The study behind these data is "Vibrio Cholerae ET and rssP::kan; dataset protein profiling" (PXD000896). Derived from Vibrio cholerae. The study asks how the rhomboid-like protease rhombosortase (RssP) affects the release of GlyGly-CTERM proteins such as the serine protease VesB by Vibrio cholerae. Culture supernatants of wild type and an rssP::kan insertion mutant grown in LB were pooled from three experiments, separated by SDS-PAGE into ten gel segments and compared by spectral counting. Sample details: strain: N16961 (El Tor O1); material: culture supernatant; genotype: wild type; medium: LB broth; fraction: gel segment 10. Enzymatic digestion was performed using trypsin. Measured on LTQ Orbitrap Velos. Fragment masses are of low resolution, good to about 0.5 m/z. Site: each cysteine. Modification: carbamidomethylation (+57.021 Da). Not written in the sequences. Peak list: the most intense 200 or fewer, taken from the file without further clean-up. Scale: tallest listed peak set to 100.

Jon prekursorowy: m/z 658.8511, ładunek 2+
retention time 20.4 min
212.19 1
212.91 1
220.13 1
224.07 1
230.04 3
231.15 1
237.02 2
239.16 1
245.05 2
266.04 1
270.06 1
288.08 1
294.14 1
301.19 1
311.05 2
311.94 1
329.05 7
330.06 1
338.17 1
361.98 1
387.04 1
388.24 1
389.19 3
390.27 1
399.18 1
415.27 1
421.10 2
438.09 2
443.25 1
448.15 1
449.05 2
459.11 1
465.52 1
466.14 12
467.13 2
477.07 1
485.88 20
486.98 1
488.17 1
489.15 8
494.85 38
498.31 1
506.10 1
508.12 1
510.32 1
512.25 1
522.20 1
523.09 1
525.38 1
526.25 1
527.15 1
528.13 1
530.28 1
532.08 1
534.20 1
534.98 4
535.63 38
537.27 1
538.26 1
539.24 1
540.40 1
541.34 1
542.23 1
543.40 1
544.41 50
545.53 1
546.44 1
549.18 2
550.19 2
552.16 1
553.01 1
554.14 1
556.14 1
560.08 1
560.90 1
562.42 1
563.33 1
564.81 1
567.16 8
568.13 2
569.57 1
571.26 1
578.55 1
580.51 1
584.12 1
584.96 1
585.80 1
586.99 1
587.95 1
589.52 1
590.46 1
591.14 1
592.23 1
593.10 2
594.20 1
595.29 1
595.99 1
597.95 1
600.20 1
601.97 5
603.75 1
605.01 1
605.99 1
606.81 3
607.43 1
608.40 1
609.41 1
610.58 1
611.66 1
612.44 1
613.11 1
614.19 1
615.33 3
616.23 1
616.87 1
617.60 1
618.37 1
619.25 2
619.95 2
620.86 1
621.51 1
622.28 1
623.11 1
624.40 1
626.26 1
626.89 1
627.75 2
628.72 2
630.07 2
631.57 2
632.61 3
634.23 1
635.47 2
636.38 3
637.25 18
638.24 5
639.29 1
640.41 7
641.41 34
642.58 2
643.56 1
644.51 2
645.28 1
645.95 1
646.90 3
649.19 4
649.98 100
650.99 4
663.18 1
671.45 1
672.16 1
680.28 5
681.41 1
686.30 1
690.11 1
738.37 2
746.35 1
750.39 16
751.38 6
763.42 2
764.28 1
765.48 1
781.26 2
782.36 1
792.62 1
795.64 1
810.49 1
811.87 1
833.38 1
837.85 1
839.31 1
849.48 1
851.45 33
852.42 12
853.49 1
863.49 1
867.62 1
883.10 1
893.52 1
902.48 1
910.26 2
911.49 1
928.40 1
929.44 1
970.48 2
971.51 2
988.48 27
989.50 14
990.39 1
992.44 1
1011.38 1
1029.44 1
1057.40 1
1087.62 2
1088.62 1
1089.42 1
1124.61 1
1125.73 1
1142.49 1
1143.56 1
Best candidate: NDVHTLTFTLR (almost certain, 99%)
Modified residues: none
Theoretical neutral mass: 1315.6884 Da
Precursor mass error: -0.6 ppm
Matched intensity: 61%
Bond coverage: 7 of 10
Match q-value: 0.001
Order not shown by the fragments: T7-F8, T9-R11
Peak identities: prec-H2O(2+) = 649.98, y9(2+) = 544.41, y8(2+) = 494.85, y7 = 851.45, y8 = 988.48, y8-H2O(2+) = 485.88, y5 = 637.25, y6 = 750.39, y8 13C = 989.50, b4 = 466.14, y7 13C = 852.42, b5 = 567.16, b3 = 329.05, y6 13C = 751.38, y5 13C = 638.24, y10(2+) = 601.97, b6 = 680.28, b2 = 230.04, y3 = 389.19, b5-NH3 = 550.19, b3-H2O = 311.05, b5 13C = 568.13, b4 13C = 467.13, b7-H2O = 763.42, b6 13C = 681.41, y3 13C = 390.27